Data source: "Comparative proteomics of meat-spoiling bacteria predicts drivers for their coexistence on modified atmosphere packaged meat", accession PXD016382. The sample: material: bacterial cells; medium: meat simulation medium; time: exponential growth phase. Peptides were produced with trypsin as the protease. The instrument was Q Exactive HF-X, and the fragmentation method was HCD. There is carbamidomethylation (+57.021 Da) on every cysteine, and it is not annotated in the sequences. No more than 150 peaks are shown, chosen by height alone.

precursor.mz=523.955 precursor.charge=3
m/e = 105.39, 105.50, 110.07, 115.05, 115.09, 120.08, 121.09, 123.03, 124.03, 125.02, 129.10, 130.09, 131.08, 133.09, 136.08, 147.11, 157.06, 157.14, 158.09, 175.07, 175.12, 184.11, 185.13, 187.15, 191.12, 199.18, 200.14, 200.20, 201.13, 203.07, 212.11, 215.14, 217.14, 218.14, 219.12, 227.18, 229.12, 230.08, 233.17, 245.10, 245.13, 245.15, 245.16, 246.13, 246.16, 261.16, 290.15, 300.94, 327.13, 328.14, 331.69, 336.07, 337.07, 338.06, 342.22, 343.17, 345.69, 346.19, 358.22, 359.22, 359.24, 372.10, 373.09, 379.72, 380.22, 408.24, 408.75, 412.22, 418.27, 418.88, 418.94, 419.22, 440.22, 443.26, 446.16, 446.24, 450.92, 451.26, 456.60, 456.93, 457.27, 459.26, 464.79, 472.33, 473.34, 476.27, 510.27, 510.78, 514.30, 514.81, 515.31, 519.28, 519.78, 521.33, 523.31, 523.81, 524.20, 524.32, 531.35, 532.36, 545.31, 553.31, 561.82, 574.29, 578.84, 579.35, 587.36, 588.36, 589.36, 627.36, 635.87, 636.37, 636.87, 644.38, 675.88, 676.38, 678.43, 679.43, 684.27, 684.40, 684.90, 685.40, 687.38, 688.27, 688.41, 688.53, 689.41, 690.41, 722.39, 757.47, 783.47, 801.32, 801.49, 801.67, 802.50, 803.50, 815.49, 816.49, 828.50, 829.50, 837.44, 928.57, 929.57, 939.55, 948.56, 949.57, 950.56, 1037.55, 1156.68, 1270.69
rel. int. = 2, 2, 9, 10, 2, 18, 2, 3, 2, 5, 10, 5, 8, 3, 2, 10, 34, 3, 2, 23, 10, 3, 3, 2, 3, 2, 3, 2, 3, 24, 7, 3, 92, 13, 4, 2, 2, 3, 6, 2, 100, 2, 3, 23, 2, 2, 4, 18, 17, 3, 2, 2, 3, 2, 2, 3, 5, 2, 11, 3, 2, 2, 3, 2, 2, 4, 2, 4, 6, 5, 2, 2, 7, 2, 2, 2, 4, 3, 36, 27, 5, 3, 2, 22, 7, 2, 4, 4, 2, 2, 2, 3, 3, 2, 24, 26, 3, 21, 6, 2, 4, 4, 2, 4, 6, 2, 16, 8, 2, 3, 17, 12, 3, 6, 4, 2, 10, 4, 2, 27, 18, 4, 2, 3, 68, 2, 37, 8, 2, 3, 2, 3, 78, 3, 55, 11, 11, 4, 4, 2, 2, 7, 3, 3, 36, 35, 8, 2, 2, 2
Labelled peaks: imm H 110.07, imm F 120.08, imm F isotope 121.09, y1-H2O 129.10, y1-NH3 130.09, y1 147.11, a2 175.07, y2-H2O 200.14, y2-NH3 201.13, b2 203.07, internal-DPN 327.13, internal-DPN isotope 328.14, internal-NDI 343.17, y7 2+ 408.24, y4 418.27, internal-PNDI 440.22, y12 3+ 456.60, y12 3+ isotope 456.93, y12 3+ 2nd isotope 457.27, y8 2+ 464.79, y9 2+ 521.33, y5 531.35, y5 isotope 532.36, internal-PNDIL 553.31, y10 2+ 578.84, y10 2+ isotope 579.35, y11-NH3 2+ 627.36, y11 2+ 635.87, y11 2+ isotope 636.37, y11 2+ 2nd isotope 636.87, y12-NH3 2+ 675.88, y12-NH3 2+ isotope 676.38, y6 678.43, y6 isotope 679.43, y12 2+ 684.40, y12 2+ isotope 684.90, y12 2+ 2nd isotope 685.40, y7 815.49, y7 isotope 816.49, y8 928.57, y8 isotope 929.57, y10 1156.68
Rank 1: SDPNDILHFLSLAK
Confidence: high
Formula: C71H112N18O22
Intensity explained: 27%
Cleavages seen: 10 of 13
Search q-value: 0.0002
Protein match: P-type Cu(+) transporter (RAK27_17005, A0AAW9JU17)
Position in protein: 606-619
Species: Carnobacterium maltaromaticum
Stretches of unproven order: S1-D2, S11-A13
Looks chimeric with: PFITDILAR [z=2] - y1 175.12, b2 245.13, y2 246.16, b3 358.22, y3 359.24, b4 459.26, y4 472.33, b5 574.29, y5 587.36, b6 687.38, y6 688.41, y7 801.49, y8 948.56